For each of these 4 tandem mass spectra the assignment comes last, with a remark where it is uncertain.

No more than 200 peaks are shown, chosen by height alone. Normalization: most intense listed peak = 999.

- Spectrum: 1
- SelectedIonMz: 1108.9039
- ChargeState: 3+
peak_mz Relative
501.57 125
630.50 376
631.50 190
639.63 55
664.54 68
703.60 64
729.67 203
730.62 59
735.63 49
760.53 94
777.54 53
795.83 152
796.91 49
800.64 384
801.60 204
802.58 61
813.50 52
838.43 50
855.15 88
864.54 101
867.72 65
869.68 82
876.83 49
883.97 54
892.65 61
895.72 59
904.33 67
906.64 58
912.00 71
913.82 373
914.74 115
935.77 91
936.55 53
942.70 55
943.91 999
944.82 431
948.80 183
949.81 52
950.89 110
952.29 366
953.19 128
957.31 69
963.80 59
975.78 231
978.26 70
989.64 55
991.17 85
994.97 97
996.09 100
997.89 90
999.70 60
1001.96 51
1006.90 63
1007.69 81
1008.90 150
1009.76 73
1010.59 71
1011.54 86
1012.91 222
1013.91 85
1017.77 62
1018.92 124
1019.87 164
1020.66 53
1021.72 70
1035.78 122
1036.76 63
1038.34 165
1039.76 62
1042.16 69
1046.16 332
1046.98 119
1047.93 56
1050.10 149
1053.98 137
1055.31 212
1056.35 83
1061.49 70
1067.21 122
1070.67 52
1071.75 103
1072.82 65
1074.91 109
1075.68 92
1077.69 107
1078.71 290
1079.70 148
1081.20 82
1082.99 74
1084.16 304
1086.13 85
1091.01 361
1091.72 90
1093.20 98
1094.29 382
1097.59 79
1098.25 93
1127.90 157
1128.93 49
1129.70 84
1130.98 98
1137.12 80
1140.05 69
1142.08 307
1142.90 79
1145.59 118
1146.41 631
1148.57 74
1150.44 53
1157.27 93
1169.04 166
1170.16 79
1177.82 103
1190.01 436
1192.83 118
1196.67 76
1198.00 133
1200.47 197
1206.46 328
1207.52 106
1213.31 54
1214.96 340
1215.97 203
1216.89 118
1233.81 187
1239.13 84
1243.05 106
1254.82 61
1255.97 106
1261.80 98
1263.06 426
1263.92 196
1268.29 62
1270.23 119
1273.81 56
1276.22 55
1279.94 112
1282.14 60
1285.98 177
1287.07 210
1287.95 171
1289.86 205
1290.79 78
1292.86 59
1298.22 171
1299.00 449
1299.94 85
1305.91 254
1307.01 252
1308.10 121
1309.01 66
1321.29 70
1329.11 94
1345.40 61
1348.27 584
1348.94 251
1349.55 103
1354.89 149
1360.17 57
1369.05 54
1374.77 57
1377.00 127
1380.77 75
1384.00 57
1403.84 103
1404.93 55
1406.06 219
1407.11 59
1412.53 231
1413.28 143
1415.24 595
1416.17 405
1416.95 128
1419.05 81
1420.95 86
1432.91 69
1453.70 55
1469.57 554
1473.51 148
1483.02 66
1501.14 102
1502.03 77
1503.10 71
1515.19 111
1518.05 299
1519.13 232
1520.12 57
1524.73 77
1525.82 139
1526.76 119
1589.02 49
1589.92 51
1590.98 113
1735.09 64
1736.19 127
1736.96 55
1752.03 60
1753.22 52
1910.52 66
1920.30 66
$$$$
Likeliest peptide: VAAELGSNSLEAYVISM[Oxidation]ASEASDVLAVELLQK isolated at M+1 (tentative); or VAAELGSN[Deamidated]SLEAYVISM[Oxidation]ASEASDVLAVELLQK (doubtful)
The extra dalton could be deamidation or an isotope peak.
Fragment matches for the first candidate: 1415.24 y13, 1263.06 b25++, 1416.17 y13 13C, 800.64 y7, 630.50 y5, 913.82 y8, 1214.96 y11, 1206.46 b24++, 1518.05 b15, 1305.91 b13, 1307.01 b13 13C, 1348.94 y25++, 1519.13 b15 13C, 1012.91 y9, 801.60 y7 13C, 729.67 y6, 1215.97 y11 13C, 631.50 y5 13C, 1285.98 y12, 1127.90 y10, 501.57 y4, 914.74 y8 13C, 1071.75 b11, 1091.72 y20++, 1420.95 y27++, 1013.91 y9 13C, 904.33 y17++, 1920.30 y18, 1072.82 b11 13C, 1752.03 b17, 730.62 y6 13C, 942.70 b10, 1753.22 b17 13C, 1128.93 y10 13C

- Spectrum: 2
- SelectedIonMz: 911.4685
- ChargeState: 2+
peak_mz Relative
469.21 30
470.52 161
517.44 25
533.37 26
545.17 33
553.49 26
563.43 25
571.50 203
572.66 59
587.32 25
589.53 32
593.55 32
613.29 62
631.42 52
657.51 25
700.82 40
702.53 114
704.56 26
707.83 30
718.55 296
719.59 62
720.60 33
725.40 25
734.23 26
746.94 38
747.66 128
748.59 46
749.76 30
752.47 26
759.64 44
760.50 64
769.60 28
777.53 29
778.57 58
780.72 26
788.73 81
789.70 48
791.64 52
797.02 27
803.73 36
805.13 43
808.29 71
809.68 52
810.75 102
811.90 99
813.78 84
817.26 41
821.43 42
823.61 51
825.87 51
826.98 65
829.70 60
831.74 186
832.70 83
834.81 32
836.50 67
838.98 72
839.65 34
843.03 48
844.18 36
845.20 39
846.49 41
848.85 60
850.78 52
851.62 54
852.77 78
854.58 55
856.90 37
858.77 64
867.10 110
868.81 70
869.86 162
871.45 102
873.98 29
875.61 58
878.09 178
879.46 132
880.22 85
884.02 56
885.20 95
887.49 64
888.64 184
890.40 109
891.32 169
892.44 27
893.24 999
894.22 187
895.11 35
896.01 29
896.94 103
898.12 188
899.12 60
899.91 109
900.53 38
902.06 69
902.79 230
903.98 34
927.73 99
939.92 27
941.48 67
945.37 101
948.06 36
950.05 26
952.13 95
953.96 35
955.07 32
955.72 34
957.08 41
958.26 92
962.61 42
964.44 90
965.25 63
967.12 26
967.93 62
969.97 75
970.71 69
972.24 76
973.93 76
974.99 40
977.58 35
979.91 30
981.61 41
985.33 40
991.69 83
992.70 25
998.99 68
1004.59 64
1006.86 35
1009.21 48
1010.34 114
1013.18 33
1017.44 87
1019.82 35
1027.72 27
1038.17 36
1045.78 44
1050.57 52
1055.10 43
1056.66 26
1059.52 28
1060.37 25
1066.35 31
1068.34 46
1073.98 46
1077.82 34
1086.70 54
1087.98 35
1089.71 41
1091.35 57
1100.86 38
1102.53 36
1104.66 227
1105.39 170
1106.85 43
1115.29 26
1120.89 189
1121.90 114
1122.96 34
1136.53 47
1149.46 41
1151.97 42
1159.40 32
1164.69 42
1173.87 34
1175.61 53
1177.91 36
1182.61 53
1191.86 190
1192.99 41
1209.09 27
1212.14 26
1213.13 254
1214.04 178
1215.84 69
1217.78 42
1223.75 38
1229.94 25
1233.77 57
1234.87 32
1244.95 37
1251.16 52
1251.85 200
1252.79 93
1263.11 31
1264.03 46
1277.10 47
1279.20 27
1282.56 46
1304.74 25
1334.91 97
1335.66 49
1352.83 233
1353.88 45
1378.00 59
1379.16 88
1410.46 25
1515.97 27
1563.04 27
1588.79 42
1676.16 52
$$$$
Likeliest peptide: SDELDAAW[Dioxidation]AIFTPLLK (fairly confident)
Order not shown by the fragments: S1-D2, E3-L4, D5-A6, P13-K16
Fragment matches: 718.55 y6, 1352.83 b12, 902.79 y8, 1104.66 b10, 571.50 y5, 1251.85 b11, 1191.86 y10, 1120.89 y9, 831.74 y7, 470.52 y4, 702.53 b7, 1121.90 y9 13C, 810.75 y14++, 1252.79 b11 13C, 813.78 y7-H2O, 832.70 y7 13C, 991.69 b9, 719.59 y6 13C, 572.66 y5 13C, 1378.00 y12, 1233.77 b11-H2O, 1086.70 b10-H2O, 631.42 b6, 1353.88 b12 13C, 1192.99 y10 13C, 903.98 y8 13C, 1173.87 y10-H2O, 1234.87 b11-H2O 13C, 992.70 b9 13C

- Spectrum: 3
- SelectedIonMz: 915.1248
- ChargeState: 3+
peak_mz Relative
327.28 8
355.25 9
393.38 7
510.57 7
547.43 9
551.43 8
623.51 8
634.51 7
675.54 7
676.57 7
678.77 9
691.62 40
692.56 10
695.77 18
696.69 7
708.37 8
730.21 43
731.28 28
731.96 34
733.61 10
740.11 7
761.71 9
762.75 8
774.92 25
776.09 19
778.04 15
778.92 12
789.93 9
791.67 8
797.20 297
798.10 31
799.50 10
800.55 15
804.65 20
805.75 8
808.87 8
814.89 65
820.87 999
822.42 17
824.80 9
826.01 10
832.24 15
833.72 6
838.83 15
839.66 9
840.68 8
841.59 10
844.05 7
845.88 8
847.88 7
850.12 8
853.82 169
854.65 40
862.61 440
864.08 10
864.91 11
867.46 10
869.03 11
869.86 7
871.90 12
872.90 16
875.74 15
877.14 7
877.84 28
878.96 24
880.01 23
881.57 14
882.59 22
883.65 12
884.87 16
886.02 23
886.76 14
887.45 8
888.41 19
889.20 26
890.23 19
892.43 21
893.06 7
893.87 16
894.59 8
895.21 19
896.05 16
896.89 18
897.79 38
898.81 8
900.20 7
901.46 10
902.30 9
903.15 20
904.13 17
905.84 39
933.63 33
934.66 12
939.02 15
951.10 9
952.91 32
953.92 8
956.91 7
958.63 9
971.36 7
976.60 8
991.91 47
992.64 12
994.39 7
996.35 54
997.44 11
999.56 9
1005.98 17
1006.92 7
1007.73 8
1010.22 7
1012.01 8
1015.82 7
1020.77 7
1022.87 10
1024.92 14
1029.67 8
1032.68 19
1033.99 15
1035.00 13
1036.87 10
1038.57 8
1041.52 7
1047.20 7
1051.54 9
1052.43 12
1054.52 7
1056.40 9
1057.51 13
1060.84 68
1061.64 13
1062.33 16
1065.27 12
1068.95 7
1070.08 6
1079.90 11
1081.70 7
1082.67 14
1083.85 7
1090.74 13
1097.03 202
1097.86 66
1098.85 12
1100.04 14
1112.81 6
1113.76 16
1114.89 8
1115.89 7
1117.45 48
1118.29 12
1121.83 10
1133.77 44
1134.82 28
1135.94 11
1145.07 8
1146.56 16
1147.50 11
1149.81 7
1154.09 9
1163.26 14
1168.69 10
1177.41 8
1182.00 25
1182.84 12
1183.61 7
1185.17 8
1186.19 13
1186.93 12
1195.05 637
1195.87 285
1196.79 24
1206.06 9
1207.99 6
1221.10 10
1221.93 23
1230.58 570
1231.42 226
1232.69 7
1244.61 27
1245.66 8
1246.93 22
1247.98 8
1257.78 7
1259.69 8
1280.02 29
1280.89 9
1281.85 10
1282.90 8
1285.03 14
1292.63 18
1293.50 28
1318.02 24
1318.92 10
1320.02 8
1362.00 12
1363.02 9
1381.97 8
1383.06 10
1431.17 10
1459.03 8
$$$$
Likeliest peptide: unassigned

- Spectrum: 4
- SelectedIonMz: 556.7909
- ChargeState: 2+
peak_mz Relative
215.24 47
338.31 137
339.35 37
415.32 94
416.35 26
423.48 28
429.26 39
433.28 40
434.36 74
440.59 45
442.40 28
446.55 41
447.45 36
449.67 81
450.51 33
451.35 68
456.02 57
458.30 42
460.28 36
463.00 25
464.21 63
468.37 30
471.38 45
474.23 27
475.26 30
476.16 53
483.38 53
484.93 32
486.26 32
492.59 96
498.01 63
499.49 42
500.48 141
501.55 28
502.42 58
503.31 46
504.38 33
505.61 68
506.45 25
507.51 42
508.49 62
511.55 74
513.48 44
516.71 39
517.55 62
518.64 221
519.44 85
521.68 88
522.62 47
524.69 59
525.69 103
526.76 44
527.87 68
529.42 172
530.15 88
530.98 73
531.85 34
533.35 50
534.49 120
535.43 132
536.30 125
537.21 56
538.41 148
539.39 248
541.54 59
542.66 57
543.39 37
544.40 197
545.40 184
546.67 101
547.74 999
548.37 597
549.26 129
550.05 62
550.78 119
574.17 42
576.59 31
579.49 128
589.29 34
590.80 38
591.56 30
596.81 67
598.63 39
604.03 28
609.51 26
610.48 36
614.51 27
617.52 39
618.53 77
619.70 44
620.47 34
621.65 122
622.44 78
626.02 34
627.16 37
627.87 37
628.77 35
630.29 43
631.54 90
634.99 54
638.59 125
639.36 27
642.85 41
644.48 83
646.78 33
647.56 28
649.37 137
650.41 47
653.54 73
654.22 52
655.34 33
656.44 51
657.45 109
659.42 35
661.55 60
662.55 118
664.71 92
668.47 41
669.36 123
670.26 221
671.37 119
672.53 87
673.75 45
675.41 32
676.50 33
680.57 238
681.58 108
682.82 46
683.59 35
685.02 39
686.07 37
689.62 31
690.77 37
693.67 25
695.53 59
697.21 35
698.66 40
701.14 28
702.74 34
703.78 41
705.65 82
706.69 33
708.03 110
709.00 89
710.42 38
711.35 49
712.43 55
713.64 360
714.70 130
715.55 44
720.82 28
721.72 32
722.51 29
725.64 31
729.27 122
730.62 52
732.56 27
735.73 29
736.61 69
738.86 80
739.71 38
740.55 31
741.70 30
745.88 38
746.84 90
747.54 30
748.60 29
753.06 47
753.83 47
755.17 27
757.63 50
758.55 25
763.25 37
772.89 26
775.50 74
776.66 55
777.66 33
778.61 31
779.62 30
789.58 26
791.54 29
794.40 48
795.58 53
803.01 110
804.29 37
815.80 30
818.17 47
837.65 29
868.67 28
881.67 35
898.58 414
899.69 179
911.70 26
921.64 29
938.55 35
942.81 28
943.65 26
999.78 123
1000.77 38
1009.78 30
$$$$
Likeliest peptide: LTW[Dioxidation]TQLYR (fairly confident)
Protein: TRASH domain-containing protein (SELMODRAFT_150540, D8QZE9)
Order not shown by the fragments: Q5-L6
Fragment matches: 547.74 parent-H2O++, 898.58 y6, 680.57 y5, 899.69 y6 13C, 500.48 y7++, 338.31 y2, 579.49 y4, 999.78 y7, 534.49 b4, 662.55 b5 or y5-H2O, 681.58 y5 13C, 415.32 b3-H2O, 644.48 b5-H2O, 775.50 b6, 215.24 b2, 1000.77 y7 13C, 938.55 b7, 416.35 b3-H2O 13C

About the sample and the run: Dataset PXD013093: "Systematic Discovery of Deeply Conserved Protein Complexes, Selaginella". Sample organism: Selaginella moellendorffii. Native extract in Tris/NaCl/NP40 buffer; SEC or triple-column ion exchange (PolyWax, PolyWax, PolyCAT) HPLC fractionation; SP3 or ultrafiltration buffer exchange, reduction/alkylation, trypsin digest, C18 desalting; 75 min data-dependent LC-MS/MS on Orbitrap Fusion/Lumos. Recorded for this sample: run type: fraction series; material: green tissue; extract: native protein extract, size exclusion chromatography; fraction: SEC fraction 04. Proteins were cut into peptides with trypsin. The measurements were made on Orbitrap Fusion Lumos. Low-resolution MS/MS; allow 0.5 m/z on fragment masses.